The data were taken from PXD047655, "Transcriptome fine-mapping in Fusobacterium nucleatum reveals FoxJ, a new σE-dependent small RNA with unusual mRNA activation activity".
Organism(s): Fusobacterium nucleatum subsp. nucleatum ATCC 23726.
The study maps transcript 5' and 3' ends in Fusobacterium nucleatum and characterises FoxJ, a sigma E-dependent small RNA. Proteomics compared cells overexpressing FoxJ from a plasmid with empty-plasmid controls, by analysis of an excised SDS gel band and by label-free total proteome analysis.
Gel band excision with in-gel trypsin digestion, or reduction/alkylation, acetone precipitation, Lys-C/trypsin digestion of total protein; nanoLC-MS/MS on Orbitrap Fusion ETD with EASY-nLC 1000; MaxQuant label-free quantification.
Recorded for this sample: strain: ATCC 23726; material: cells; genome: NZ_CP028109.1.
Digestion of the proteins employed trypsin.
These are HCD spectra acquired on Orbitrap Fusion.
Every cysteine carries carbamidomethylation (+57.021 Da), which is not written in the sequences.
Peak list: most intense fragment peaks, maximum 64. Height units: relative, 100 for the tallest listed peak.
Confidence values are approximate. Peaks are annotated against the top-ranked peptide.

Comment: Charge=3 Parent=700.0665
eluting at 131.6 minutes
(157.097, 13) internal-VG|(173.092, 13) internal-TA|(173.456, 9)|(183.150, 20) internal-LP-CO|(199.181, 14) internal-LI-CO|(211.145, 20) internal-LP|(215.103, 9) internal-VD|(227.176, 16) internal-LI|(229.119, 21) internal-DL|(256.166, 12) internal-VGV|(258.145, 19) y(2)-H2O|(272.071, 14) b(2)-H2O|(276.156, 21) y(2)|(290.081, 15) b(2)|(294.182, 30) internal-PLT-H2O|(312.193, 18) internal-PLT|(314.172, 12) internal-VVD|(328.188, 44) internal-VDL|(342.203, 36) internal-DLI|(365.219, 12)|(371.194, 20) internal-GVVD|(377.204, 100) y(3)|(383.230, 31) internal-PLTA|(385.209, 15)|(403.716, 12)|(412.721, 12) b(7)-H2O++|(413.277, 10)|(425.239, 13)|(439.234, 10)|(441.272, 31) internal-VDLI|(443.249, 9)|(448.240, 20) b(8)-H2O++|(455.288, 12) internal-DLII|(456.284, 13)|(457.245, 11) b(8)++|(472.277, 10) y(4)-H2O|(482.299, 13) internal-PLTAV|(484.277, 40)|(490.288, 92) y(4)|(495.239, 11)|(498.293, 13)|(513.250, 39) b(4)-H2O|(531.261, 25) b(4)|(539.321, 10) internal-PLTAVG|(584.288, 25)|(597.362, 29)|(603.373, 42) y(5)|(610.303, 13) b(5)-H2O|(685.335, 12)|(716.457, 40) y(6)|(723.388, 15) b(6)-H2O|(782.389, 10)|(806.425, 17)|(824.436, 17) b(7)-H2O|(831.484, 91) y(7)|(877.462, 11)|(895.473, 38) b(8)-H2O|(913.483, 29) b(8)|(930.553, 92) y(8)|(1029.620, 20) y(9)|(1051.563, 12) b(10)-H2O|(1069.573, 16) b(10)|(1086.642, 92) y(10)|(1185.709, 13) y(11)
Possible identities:
1. ECKLPLTAVGVVDLIITEK (very high, 99%)
PTMs: only the fixed ones | Formula: C94H164N22O29S | Calculated mass: 2097.1755 Da | Error: +1.0 ppm | Intensity explained: 83% | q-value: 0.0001 | From protein: 3-oxoacid CoA-transferase, B subunit (dxnH2, D5RCS1) | Protein positions: 159-177 | Measured neutral mass: 2097.178 Da | Residues whose order the peaks leave open: E1-C2, K3-L4, P5-A8, E18-K19